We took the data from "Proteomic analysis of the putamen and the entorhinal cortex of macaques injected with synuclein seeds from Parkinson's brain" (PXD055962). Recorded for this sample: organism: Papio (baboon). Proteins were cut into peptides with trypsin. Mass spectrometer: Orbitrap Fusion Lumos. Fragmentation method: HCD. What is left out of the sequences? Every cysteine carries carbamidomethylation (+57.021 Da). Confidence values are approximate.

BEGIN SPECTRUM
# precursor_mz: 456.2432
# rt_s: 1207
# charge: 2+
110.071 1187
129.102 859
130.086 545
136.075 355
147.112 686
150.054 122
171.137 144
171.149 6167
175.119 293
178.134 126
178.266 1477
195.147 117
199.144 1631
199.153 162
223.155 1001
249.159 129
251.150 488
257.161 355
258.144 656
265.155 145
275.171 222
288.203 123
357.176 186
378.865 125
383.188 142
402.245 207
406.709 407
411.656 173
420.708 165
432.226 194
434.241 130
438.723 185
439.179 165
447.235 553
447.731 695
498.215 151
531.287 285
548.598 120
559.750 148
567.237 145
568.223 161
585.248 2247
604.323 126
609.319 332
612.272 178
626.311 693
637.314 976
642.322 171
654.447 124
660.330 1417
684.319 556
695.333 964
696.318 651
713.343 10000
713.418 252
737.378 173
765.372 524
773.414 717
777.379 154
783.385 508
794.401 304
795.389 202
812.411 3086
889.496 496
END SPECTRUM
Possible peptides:
1. VVSSIEQK plus a sodium ion in place of a proton (+21.982 Da), site not determined (90%)
Neutral mass: 910.472 Da
Ion assignments: 713.343 = y6 | 171.149 = a2 | 812.411 = y7 | 199.144 = b2 | 637.314 = b6 | 695.333 = y6-H2O | 129.102 = y1-H2O | 447.731 = precursor-NH3++ | 626.311 = y5 | 147.112 = y1 | 258.144 = y2-NH3 | 696.318 = y6-NH3 | 447.235 = precursor-H2O++ | 130.086 = y1-NH3 | 765.372 = b7 | 406.709 = y7++ | 257.161 = y2-H2O | 609.319 = a6 | 794.401 = y7-H2O | 275.171 = y2 | 795.389 = y7-NH3 | 357.176 = y6++ | 737.378 = a7 | 439.179 = internal-SSIE[+21.9819]